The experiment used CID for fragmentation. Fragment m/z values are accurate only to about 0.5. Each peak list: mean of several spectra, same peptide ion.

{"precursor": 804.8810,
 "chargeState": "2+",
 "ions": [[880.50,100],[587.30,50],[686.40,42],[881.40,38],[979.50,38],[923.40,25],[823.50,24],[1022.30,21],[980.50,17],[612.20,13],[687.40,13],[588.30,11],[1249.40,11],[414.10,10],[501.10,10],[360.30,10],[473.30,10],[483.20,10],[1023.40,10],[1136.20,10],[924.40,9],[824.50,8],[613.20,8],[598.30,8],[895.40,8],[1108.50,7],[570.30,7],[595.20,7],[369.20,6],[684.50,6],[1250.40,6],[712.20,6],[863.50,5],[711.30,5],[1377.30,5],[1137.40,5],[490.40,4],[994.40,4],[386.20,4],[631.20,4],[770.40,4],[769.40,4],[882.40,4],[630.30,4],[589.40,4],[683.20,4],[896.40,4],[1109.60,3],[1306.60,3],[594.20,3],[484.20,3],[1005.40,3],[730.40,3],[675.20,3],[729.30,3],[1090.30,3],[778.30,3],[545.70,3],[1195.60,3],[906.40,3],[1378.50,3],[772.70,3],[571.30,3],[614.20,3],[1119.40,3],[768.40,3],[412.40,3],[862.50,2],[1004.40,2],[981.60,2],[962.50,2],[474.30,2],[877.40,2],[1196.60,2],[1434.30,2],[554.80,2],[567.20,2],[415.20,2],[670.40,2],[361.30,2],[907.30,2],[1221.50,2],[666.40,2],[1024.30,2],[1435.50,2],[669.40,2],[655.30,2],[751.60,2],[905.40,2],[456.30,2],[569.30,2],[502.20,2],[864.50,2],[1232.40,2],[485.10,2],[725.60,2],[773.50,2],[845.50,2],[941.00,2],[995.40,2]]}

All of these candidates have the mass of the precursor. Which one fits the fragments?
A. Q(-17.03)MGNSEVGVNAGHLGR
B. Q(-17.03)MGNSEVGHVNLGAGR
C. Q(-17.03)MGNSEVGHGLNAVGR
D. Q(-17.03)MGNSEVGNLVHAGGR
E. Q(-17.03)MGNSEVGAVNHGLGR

Option B: Q(-17.03)MGNSEVGHVNLGAGR. Matches (b and y ions) = 16 for A, 25 for B, 19 for C, 18 for D and 16 for E.

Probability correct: 99%
Assignments: 360.30 = y4; 361.30 = y4 M+1; 386.20 = a4; 414.10 = b4; 415.20 = b4 M+1; 473.30 = y5; 474.30 = y5 M+1; 483.20 = b5-H2O; 501.10 = b5; 502.20 = b5 M+1; 569.30 = y6-H2O; 570.30 = y6-NH3; 571.30 = y6-NH3 M+1; 587.30 = y6; 588.30 = y6 M+1; 612.20 = b6-H2O; 630.30 = b6; 669.40 = y7-NH3; 686.40 = y7; 687.40 = y7 M+1; 711.30 = b7-H2O; 712.20 = b7-NH3; 729.30 = b7; 768.40 = b8-H2O; 769.40 = b8-NH3; 823.50 = y8; 824.50 = y8 M+1; 863.50 = y9-NH3; 864.50 = y9-NH3 M+1; 880.50 = y9; 881.40 = y9 M+1; 905.40 = b9-H2O; 906.40 = b9-NH3; 923.40 = b9; 924.40 = b9 M+1; 962.50 = y10-NH3; 979.50 = y10; 980.50 = y10 M+1; 1004.40 = b10-H2O; 1005.40 = b10-NH3; 1022.30 = b10; 1023.40 = b10 M+1; 1119.40 = b11-NH3; 1195.60 = y12; 1196.60 = y12 M+1; 1249.40 = b12; 1250.40 = b12 M+1; 1306.60 = b13